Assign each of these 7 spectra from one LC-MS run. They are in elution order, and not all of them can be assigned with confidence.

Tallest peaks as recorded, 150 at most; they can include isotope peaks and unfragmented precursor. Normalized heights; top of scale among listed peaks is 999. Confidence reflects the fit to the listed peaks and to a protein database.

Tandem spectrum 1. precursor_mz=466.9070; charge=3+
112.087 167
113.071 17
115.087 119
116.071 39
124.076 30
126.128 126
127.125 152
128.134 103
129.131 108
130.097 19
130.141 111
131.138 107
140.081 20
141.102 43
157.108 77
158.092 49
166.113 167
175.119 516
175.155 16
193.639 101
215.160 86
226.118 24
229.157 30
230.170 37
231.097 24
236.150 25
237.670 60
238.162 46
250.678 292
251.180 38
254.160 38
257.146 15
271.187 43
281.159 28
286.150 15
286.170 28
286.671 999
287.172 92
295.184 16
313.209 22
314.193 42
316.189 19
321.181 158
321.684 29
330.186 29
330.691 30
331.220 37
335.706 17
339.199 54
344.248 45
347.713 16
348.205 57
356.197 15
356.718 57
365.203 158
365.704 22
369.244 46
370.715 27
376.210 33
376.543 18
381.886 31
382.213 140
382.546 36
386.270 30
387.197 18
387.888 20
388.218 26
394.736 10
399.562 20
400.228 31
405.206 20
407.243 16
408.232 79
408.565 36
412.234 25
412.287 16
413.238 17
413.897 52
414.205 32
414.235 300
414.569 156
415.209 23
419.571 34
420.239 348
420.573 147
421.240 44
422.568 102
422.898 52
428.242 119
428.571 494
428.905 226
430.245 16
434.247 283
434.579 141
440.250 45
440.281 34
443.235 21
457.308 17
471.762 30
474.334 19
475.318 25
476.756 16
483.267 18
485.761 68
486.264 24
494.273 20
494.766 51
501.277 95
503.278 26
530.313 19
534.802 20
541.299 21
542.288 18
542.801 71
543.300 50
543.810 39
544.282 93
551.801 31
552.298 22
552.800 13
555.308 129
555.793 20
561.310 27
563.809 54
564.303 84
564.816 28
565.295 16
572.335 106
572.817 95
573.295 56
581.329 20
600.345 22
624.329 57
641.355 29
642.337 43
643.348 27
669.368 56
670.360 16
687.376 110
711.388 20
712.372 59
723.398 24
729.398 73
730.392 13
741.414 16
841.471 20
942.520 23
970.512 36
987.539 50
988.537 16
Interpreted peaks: imm R-17 (112.087), reporter ion (126.128), reporter ion (127.125), reporter ion (128.134), reporter ion (129.131), reporter ion (130.141), reporter ion (131.138), y1-18 (157.108), y1-17 (158.092), y2^2 (166.113), y1 (175.119), b1^2 (193.639), b2^2 (229.157), cleaved tag (230.170), int TE (231.097), y4^2 (281.159), int ER (286.150), b3^2 (286.671), b3^2 13C (287.172), y2-18 (313.209), y2-17 (314.193), b4-98^2 (321.181), b4-98^2 13C (321.684), y5^2 (330.691), y2 (331.220), y6-98^2 (365.203), y6-98^2 13C (365.704), b5-98^2 (370.715), b1 (386.270), int TER (387.197), precursor-98^3 (434.247), precursor-98^3 13C (434.579), b2-17 (440.281), y3-17 (443.235), b2 (457.308), b7-98^2 (485.761), int VTER (486.264), y4-18 (543.300), y4-17 (544.282), b3-17 (555.308), y4 (561.310), b8-98^2 (563.809), b3 (572.335), b4-98 (641.355), y6-98 (729.398), b6-98 (841.471), b7-98 (970.512)
First choice: [TMT6plex]-RADS[Phospho]VTERR (99%)
Mass error: +0.9 ppm

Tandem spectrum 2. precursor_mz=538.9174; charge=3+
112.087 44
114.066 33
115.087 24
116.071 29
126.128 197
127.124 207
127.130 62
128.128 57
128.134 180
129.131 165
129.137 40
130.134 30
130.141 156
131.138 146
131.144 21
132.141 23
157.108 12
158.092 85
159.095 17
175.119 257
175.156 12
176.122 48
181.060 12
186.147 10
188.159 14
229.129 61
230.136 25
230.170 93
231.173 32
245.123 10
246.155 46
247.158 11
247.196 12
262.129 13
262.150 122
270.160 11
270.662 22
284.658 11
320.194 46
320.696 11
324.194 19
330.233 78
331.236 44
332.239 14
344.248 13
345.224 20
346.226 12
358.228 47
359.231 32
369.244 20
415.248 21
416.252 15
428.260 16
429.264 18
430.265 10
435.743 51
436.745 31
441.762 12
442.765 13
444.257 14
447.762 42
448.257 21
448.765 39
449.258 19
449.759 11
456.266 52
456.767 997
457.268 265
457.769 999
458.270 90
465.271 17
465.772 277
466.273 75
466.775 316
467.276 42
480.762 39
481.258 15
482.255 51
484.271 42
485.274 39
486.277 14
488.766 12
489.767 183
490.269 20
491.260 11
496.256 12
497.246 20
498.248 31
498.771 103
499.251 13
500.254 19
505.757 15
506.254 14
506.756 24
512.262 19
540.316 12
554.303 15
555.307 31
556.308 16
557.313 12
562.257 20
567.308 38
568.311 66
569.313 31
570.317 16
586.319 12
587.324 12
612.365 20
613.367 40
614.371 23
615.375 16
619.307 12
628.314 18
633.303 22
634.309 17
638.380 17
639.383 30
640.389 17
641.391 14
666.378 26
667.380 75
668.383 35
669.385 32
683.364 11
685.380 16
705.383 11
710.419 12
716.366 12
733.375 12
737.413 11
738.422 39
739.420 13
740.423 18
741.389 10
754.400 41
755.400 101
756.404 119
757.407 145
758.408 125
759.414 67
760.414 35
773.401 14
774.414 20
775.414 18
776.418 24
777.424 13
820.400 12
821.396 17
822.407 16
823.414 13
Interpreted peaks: imm R-17 (112.087), reporter ion (126.128), reporter ion (127.124), reporter ion (127.130), reporter ion (128.128), reporter ion (128.134), reporter ion (129.131), reporter ion (129.137), reporter ion (130.134), reporter ion (130.141), reporter ion (131.138), reporter ion (131.144), reporter ion 13C (132.141), y1-18 (157.108), y1-17 (158.092), y1-17 13C (159.095), y1 (175.119), y1 13C (176.122), cleaved tag (230.170), cleaved tag 13C (231.173), y2-17 (245.123), y2 (262.150), b4-98^2 (320.194), b4-98^2 13C (320.696), y5 (562.257), b11-98^2 (628.314), y6 (633.303), y6 13C (634.309), b4-98 (639.383), b4-98 13C (640.389), b4-98 13C2 (641.391), b5-98 (710.419)
First choice: [TMT6plex]-RPSS[Phospho]ASSAGQDSR (55%); alternatively [TMT6plex]-RPS[Phospho]SASSAGQDSR (20%); alternatively [TMT6plex]-RPSSASS[Phospho]AGQDSR (10%); alternatively [TMT6plex]-RPSSAS[Phospho]SAGQDSR (5%)
Protein: Polycystin cation channel PKD1/PKD2 domain-containing protein (CHLRE_12g539650v5, A0A2K3D706)
Protein positions: 3495-3507

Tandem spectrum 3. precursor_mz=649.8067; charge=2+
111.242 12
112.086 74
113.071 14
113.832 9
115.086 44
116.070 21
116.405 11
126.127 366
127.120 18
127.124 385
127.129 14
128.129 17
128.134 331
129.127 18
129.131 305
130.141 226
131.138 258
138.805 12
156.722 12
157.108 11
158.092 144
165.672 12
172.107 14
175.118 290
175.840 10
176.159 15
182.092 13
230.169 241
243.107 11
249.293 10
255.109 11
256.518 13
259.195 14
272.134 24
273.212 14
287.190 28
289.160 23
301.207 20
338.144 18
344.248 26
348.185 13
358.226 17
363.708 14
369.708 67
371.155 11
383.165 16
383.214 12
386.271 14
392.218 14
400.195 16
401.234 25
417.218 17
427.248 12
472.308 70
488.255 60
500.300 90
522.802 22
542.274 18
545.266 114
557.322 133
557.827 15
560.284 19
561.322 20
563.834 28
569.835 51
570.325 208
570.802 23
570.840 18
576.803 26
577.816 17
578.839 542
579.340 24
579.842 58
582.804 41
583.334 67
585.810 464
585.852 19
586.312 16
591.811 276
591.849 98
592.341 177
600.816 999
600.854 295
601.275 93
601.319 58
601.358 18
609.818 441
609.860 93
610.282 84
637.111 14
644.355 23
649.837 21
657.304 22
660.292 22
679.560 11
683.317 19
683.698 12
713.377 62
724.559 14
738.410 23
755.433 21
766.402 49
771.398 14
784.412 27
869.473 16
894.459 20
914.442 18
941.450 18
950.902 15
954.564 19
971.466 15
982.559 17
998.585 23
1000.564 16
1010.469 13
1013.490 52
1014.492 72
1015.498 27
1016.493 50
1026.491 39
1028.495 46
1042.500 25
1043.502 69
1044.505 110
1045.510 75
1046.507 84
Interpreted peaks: imm R-17 (112.086), reporter ion (126.127), reporter ion (127.120), reporter ion (127.124), reporter ion (127.129), reporter ion (128.129), reporter ion (128.134), reporter ion (129.127), reporter ion (129.131), reporter ion (130.141), reporter ion (131.138), y1-18 (157.108), y1-17 (158.092), y1 (175.118), cleaved tag (230.169), int QGG (243.107), a1 (259.195), y3-17 (272.134), b1 (287.190), y3 (289.160), y4-17 (400.195), b3 (401.234), y4 (417.218), a4 (472.308), y5 (488.255), b4 (500.300), b5 (557.322), precursor-98^2 (600.816), precursor-98^2 13C (601.319), b6 (644.355), b7-98 (713.377), b8-98 (784.412), y11-98 (914.442)
First choice: [TMT6plex]-GGGVGSS[Phospho]AQGGR (95%)
Mass error: +0.7 ppm
Protein: Flagellar associated protein (CHLRE_06g268650v5, A0A2K3DN67)
Protein positions: 289-300

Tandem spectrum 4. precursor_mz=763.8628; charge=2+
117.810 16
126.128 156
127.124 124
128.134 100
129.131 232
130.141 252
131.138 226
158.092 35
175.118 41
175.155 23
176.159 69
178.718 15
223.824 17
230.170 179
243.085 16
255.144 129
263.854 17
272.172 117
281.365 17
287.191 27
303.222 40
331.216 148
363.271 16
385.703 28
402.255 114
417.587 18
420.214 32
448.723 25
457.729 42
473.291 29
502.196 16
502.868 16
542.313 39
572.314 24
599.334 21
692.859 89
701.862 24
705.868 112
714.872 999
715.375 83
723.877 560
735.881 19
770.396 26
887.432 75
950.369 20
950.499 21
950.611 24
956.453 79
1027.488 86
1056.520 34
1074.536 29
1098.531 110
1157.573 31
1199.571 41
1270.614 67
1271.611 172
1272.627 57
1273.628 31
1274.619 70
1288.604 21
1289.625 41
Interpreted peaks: reporter ion (126.128), reporter ion (127.124), reporter ion (128.134), reporter ion (129.131), reporter ion (130.141), reporter ion (131.138), y1-17 (158.092), y1 (175.118), cleaved tag (230.170), y2-17 (255.144), y2 (272.172), a1 (303.222), b1 (331.216), b2 (402.255), b3 (473.291), b4-98 (542.313), y6 (572.314), b5-98 (599.334), precursor-98^2 (714.872), precursor-98^2 13C (715.375), b8-98 (770.396), y11 (887.432), y12-98 (956.453), y13-98 (1027.488), b12-98 (1056.520), y14-98 (1098.531), b13-98 (1157.573)
First choice: [TMT6plex]-TAAS[Phospho]GGGGSGAATPR (99%)
Mass error: +1.4 ppm
Protein: EML-like second beta-propeller domain-containing protein (CHLRE_06g303400v5, A0A2K3DR49)
Protein positions: 1675-1689

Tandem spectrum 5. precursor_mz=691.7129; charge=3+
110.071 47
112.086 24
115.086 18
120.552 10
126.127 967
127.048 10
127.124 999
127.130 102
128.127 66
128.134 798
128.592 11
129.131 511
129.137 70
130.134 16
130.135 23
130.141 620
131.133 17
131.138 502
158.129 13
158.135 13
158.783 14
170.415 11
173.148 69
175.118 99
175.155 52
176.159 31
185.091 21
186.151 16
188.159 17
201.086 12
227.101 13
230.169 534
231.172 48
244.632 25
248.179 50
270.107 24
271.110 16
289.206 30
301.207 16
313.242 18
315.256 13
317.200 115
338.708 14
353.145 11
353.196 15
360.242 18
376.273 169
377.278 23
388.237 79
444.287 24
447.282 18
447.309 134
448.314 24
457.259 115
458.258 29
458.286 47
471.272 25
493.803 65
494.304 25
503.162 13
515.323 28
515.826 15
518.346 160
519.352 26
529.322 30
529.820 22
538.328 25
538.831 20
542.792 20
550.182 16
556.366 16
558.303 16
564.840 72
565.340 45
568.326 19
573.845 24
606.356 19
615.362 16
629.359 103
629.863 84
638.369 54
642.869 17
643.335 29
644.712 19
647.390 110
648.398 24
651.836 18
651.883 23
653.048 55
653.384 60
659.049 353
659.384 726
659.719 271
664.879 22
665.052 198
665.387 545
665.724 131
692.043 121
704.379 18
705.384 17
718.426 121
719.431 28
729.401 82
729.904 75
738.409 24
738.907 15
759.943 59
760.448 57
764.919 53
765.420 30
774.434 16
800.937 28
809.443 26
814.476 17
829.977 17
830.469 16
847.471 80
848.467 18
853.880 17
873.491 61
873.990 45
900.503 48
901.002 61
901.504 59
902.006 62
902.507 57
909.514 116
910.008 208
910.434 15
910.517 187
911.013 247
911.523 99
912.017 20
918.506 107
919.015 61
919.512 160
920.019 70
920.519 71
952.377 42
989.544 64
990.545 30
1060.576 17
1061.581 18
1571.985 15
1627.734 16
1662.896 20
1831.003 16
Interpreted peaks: reporter ion (126.127), reporter ion (127.124), reporter ion (127.130), reporter ion (128.127), reporter ion (128.134), reporter ion (129.131), reporter ion (129.137), reporter ion (130.134), reporter ion (130.135), reporter ion (130.141), reporter ion (131.133), reporter ion (131.138), cleaved tag (230.169), cleaved tag 13C (231.172), a1 (289.206), b1 (317.200), a2 (360.242), y1 (376.273), y1 13C (377.278), b2 (388.237), y2 (447.309), y2 13C (448.314), b3-98 (457.259), b3-98 13C (458.258), b5-98^2 (458.286), b6-98^2 (493.803), b6-98^2 13C (494.304), y3 (518.346), y3 13C (519.352), b7-98^2 (529.322), b7-98^2 13C (529.820), b6^2 (542.792), b4-98 (558.303), b8-98^2 (564.840), b8-98^2 13C (565.340), b9-98^2 (629.359), b9-98^2 13C (629.863), y4 (647.390), y4 13C (648.398), precursor-98^3 (659.049), precursor-98^3 13C (659.384), precursor-98^3 13C2 (659.719), b10-98^2 (664.879), y5 (718.426), y5 13C (719.431), b11-98^2 (729.401), b11-98^2 13C (729.904), y11^2 (759.943), y11^2 13C (760.448), b12-98^2 (764.919), b12-98^2 13C (765.420), y13-98^2 (829.977), y6 (847.471), y6 13C (848.467), y7 (918.506), y8 (989.544), y8 13C (990.545), y9 (1060.576), y9 13C (1061.581)
First choice: [TMT6plex]-SAS[Phospho]TK[TMT6plex]AAAEAEAAK[TMT6plex] (98%)
Mass error: +2.2 ppm
Protein: AAA+ ATPase domain-containing protein (CHLRE_17g747247v5, A0A2K3CS49)
Protein positions: 92-105

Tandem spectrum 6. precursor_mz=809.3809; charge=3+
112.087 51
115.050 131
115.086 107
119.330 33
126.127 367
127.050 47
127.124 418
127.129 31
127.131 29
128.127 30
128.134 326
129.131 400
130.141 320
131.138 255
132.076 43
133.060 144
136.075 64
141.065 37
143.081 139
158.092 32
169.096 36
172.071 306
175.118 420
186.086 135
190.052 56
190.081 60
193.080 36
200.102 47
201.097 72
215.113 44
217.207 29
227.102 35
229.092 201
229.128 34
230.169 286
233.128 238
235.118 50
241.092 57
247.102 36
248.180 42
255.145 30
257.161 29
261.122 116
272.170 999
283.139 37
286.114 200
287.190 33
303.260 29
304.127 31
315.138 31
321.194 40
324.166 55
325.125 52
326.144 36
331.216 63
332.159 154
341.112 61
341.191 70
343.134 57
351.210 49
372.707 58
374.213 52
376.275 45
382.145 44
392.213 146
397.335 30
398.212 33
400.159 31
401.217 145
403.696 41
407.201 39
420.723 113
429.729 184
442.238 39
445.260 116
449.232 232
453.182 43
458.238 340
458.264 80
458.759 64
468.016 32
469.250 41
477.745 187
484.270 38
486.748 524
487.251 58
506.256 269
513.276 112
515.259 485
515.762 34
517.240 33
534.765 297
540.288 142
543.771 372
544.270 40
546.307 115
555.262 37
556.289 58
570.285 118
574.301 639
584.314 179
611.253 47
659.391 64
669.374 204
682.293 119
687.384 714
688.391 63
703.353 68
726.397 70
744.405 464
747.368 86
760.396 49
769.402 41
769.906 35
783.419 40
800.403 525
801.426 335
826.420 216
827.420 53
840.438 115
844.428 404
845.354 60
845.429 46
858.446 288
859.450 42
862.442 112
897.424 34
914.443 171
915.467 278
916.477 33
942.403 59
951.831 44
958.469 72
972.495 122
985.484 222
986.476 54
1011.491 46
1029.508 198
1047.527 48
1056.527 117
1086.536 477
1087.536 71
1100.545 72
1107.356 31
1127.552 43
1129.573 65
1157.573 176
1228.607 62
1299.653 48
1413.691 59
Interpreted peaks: imm R-17 (112.087), int GG (115.050), int AA-28 (115.086), reporter ion (126.127), reporter ion (127.124), reporter ion (127.129), reporter ion (127.131), reporter ion (128.127), reporter ion (128.134), reporter ion (129.131), reporter ion (130.141), reporter ion (131.138), imm Y (136.075), int AA (143.081), y1-17 (158.092), int GGG (172.071), y1 (175.118), int AN (186.086), int GAA (200.102), int GGGG (229.092), cleaved tag (230.169), int PY-28 (233.128), y2-17 (255.145), int PY (261.122), y2 (272.170), int ANP (283.139), b1 (331.216), int PYA (332.159), y3-98 (341.191), y4-98 (442.238), b2 (445.260), y5-98 (513.276), y10-98^2 (515.259), y10-98^2 13C (515.762), a3 (546.307), b3-18 (556.289), b3 (574.301), y6-98 (584.314), y5 (611.253), a4 (659.391), b4-18 (669.374), y6 (682.293), b4 (687.384), b4 13C (688.391), b5-18 (726.397), b5 (744.405), y7-98 (747.368), b6-18 (783.419), b6 (801.426), b7-18 (840.438), y8-98 (844.428), y7 (845.354), y8-98 13C (845.429), b7 (858.446), b7 13C (859.450), b8 (915.467), b8 13C (916.477), y8 (942.403), y9-98 (958.469), b9 (972.495), b10-18 (1011.491), b10 (1029.508), b11 (1086.536), b11 13C (1087.536), y11-98 (1100.545), a12 (1129.573), b12 (1157.573), b13 (1228.607), b14 (1299.653), y16-98 (1413.691)
First choice: [TMT6plex]-TNEIGGGGGGGAAAANPYAATS[Phospho]PR (98%)
Mass error: -0.7 ppm
Protein: Ion transport domain-containing protein (CHLRE_16g667350v5, A0A2K3CUI6)
Protein positions: 582-605

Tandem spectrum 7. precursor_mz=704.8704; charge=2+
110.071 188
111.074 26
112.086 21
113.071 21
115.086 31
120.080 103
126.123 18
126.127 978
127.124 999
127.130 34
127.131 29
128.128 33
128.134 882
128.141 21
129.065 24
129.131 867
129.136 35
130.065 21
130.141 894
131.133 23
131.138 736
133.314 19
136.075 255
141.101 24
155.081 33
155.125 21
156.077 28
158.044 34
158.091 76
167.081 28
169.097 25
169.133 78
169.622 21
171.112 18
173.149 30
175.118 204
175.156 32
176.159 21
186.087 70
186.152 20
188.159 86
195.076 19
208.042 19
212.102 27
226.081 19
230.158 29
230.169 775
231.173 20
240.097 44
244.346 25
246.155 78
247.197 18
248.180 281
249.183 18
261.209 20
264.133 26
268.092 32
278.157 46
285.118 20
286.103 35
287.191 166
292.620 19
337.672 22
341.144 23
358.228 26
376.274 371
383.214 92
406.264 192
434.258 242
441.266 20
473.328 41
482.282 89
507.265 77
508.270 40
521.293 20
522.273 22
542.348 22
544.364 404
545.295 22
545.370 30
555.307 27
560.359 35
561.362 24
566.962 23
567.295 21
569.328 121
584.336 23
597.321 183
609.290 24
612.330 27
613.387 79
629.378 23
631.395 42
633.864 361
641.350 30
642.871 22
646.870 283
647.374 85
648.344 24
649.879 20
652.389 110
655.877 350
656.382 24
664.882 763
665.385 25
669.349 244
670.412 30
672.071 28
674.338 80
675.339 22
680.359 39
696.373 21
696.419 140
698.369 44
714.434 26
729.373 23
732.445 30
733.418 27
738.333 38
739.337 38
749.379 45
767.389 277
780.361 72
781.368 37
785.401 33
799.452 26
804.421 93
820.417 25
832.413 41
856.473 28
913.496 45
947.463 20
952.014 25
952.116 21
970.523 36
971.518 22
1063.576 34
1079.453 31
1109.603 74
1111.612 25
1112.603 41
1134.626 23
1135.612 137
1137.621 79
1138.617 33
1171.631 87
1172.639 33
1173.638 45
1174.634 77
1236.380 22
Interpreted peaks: imm F (120.080), reporter ion (126.123), reporter ion (126.127), reporter ion (127.124), reporter ion (127.130), reporter ion (127.131), reporter ion (128.128), reporter ion (128.134), reporter ion (128.141), reporter ion (129.131), reporter ion (129.136), reporter ion (130.141), reporter ion (131.133), reporter ion (131.138), imm Y (136.075), cleaved tag (230.169), cleaved tag 13C (231.173), b1 (287.191), y1 (376.274), a2 (406.264), b2 (434.258), y3 (544.364), y3 13C (545.370), a3 (569.328), b3 (597.321), y4-98 (613.387), precursor-98^2 (655.877), precursor-98^2 13C (656.382), b4-18 (680.359), b4 (698.369), y5-98 (714.434), b5-98 (767.389)
First choice: [TMT6plex]-GFYTS[Phospho]PAK[TMT6plex] (90%); alternatively [TMT6plex]-GFYT[Phospho]SPAK[TMT6plex] (10%)
Mass error: +4.1 ppm
Protein: Cilia-and flagella-associated protein 96 (CHLRE_03g146127v5, A8J2Y0)
Protein positions: 151-158

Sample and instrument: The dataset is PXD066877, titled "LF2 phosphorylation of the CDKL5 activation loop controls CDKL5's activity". Sample source (organism): Chlamydomonas reinhardtii. For digestion, trypsin was used. Spectra were acquired by HCD fragmentation.